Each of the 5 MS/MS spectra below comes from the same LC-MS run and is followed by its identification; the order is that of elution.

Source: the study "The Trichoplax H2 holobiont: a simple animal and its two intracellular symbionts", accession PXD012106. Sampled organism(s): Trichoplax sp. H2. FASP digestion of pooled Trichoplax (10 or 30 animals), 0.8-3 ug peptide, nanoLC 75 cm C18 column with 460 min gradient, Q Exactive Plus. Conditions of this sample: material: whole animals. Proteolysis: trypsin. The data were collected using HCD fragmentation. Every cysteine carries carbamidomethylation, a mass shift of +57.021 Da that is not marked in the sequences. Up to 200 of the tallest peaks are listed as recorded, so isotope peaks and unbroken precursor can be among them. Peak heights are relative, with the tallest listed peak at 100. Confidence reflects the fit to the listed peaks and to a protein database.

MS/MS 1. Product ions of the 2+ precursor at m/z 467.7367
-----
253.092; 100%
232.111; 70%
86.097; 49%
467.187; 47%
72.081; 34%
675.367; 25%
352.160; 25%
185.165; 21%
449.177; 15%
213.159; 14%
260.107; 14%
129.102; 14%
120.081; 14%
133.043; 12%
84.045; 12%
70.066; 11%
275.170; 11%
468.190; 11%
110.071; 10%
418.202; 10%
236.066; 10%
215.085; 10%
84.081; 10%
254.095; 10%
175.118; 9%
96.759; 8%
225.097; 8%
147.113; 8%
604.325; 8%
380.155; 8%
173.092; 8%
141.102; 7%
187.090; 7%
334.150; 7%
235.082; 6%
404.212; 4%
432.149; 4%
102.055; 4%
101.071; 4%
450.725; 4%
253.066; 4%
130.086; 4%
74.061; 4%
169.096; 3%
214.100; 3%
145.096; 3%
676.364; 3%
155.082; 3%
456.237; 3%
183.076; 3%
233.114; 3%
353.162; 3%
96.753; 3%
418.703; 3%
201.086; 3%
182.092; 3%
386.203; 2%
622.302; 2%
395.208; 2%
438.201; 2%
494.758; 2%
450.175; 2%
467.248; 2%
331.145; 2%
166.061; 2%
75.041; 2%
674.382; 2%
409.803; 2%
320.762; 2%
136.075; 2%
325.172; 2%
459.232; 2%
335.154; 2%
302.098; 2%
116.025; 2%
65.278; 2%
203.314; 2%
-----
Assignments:
- 72.081: V immonium
- 84.045: E-H2O immonium
- 84.081: K-NH3 immonium
- 86.097: L/I immonium
- 102.055: E immonium
- 129.102: y1-H2O
- 130.086: y1-NH3
- 133.043: a1
- 147.113: y1
- 232.111: a2
- 233.114: a2 13C
- 260.107: b2
- 275.170: y3
- 331.145: b3
- 386.203: y4-H2O
- 404.212: y4
- 459.232: p-NH3^2+
- 604.325: y6
- 675.367: y7
- 676.364: y7 13C
Proposed peptide: CVASLEGAK
Reliability: 0.98

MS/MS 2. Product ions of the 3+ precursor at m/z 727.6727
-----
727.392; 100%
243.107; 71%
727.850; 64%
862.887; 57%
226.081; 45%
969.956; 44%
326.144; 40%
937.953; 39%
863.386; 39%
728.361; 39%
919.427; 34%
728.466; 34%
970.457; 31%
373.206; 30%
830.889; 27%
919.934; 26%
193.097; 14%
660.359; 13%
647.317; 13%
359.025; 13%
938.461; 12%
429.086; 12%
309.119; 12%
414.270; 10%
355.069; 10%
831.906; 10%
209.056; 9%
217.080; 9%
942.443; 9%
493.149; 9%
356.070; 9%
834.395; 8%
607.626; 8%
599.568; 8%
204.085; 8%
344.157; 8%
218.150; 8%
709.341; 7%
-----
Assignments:
- 218.150: y2
- 226.081: b2-NH3
- 243.107: b2
- 326.144: b3-H2O
- 344.157: b3
- 373.206: y4-NH3
- 647.317: y6
- 830.889: y15-CH4SO^2+
- 834.395: y14^2+
- 862.887: y15^2+
- 863.386: y15^2+ 13C
- 919.427: y16^2+
- 919.934: y16^2+ 13C
- 937.953: y17-CH4SO^2+
- 938.461: y17-CH4SO^2+ 13C
- 969.956: y17^2+
- 970.457: y17^2+ 13C
Proposed peptide: NQTIGPDRVEYM[+15.9949]NPCATAK
Reliability: 0.90

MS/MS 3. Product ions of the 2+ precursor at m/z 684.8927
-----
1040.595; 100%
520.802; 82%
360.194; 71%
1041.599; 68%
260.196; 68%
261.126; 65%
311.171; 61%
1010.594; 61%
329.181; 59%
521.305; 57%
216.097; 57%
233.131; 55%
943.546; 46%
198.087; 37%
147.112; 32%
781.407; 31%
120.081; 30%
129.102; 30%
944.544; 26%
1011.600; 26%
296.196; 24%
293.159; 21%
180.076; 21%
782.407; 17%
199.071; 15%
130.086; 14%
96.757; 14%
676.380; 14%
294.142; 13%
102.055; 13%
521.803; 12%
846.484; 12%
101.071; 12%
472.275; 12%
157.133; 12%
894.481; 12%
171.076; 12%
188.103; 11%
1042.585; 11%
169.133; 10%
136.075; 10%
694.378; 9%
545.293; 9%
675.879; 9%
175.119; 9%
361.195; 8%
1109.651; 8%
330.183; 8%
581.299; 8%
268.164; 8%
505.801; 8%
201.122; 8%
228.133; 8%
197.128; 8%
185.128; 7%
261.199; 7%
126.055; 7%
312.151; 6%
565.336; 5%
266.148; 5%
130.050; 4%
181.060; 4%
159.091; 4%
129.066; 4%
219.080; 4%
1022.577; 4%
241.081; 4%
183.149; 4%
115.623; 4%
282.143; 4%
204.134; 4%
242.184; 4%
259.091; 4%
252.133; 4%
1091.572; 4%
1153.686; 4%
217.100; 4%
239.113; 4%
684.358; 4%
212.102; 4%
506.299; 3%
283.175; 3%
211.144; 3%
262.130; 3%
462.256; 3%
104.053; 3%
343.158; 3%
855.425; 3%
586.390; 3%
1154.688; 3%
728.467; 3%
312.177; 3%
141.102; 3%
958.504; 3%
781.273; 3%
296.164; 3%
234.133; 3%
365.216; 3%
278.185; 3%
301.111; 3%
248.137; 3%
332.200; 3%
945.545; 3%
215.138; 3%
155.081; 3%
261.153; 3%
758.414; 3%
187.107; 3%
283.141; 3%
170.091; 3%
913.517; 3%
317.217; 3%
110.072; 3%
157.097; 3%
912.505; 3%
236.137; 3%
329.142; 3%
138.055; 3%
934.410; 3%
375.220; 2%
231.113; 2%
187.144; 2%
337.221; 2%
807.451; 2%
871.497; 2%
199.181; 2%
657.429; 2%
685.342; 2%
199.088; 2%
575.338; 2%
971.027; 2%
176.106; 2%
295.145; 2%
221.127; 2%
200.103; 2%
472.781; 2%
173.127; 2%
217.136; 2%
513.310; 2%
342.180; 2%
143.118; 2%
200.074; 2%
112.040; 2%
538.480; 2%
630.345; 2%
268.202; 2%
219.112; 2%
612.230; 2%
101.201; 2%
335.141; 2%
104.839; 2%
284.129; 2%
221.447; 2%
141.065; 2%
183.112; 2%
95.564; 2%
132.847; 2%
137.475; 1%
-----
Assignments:
- 101.071: a1
- 129.102: y1-H2O
- 130.086: y1-NH3
- 147.112: y1
- 155.081: internal PG
- 173.127: internal SL-CO
- 183.112: internal SL-H2O
- 183.149: internal LP-CO
- 187.144: internal LT-CO
- 188.103: a2
- 197.128: internal LT-H2O
- 198.087: b2-H2O
- 199.071: b2-NH3
- 199.088: b2-H2O 13C
- 200.074: b2-NH3 13C
- 201.122: internal SL
- 211.144: internal LP
- 215.138: internal LT
- 216.097: b2
- 217.100: b2 13C
- 242.184: y2-H2O
- 252.133: internal PPG
- 260.196: y2
- 261.199: y2 13C
- 268.164: internal PGL
- 311.171: b3-H2O
- 312.151: b3-NH3
- 312.177: b3-H2O 13C
- 329.181: b3
- 330.183: b3 13C
- 365.216: internal LPPG
- 375.220: y3
- 472.275: y9^2+
- 472.781: y9^2+ 13C
- 520.802: y10^2+
- 521.305: y10^2+ 13C
- 521.803: y10^2+ 13C2
- 565.336: internal PPGLTV
- 575.338: y5
- 675.879: p-H2O^2+
- 676.380: y6
- 846.484: y8
- 943.546: y9
- 944.544: y9 13C
- 945.545: y9 13C2
- 1022.577: y10-H2O
- 1040.595: y10
- 1041.599: y10 13C
- 1091.572: b11-H2O
- 1153.686: y11
- 1154.688: y11 13C
Proposed peptide: QSLPPGLTVTDIK
Reliability: 0.99

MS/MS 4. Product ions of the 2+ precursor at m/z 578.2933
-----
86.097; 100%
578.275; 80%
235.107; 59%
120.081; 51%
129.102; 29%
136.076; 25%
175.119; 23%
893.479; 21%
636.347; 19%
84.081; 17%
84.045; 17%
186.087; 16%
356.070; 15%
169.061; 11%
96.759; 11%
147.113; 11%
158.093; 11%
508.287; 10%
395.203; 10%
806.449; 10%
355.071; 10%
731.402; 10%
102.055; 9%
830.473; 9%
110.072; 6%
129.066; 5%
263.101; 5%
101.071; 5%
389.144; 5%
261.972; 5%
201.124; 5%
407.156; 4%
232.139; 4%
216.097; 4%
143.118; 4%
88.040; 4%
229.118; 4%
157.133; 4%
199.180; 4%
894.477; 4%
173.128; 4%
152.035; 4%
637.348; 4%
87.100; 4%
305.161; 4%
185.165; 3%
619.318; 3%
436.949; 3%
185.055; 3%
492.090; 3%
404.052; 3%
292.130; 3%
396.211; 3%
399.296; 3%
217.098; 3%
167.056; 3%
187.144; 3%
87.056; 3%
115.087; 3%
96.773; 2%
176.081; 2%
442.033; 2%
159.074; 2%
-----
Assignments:
- 84.045: Q-NH3 immonium
- 86.097: L/I immonium
- 87.100: L/I immonium 13C
- 88.040: a1
- 101.071: Q immonium
- 120.081: F immonium
- 136.076: Y immonium
- 158.093: y1-NH3
- 175.119: y1
- 232.139: y2
- 235.107: a2
- 263.101: b2
- 292.130: internal FSG
- 389.144: b4-H2O
- 395.203: y3
- 407.156: b4
- 508.287: y4
- 619.318: y5-NH3
- 636.347: y5
- 637.348: y5 13C
- 806.449: y7
- 893.479: y8
- 894.477: y8 13C
Proposed peptide: DFSGIQIYGR
Reliability: 0.99

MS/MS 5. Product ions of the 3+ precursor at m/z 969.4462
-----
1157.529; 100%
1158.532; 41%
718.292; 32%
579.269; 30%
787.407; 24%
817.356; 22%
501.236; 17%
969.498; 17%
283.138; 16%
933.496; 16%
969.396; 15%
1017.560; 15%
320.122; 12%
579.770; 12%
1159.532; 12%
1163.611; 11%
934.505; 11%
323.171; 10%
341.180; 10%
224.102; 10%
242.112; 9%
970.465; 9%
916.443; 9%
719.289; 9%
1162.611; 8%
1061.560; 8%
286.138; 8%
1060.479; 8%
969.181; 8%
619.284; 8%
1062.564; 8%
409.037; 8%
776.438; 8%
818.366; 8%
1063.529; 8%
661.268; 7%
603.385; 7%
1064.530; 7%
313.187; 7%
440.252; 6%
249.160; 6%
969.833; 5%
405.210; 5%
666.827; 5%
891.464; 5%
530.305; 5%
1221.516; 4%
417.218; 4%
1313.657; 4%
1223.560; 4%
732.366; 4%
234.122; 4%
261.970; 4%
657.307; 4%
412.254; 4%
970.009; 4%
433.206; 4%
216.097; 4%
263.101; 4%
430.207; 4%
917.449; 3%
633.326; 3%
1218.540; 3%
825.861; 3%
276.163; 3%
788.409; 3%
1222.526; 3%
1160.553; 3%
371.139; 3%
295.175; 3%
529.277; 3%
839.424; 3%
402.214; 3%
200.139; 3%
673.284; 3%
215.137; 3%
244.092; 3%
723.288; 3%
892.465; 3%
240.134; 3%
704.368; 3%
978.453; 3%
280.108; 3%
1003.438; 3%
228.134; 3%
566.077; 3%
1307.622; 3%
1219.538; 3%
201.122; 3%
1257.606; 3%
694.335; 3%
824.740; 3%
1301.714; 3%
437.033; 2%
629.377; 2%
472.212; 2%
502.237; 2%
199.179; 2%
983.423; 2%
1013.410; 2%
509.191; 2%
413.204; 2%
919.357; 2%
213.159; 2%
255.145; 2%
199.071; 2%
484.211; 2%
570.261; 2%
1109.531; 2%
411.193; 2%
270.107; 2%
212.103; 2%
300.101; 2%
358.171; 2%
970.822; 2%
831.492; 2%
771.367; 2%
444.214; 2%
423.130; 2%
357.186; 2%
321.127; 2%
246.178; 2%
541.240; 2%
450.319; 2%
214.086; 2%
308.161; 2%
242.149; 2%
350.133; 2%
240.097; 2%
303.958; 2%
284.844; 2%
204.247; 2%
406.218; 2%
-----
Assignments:
- 212.103: internal PN
- 216.097: internal NE-CO
- 224.102: internal PGS-H2O
- 242.112: internal PGS
- 244.092: internal NE
- 263.101: b2
- 283.138: internal PAN
- 286.138: internal DGL
- 320.122: b3
- 321.127: b3 13C
- 341.180: internal VPGS
- 405.210: a4
- 430.207: internal PANF
- 433.206: b4
- 484.211: y4-NH3
- 501.236: y4
- 502.237: y4 13C
- 529.277: internal PANFV
- 570.261: y11-H2O^2+
- 579.269: y11^2+
- 579.770: y11^2+ 13C
- 619.284: b5
- 661.268: y5
- 704.368: a6
- 718.292: y6
- 719.289: y6 13C
- 732.366: b6
- 817.356: y7
- 818.366: y7 13C
- 1060.479: y10
- 1157.529: y11
- 1158.532: y11 13C
- 1159.532: y11 13C2
- 1221.516: b10
- 1222.526: b10 13C
Proposed peptide: FDGLWIDMNEPANFVPGSVVGCPNDR
Reliability: 0.99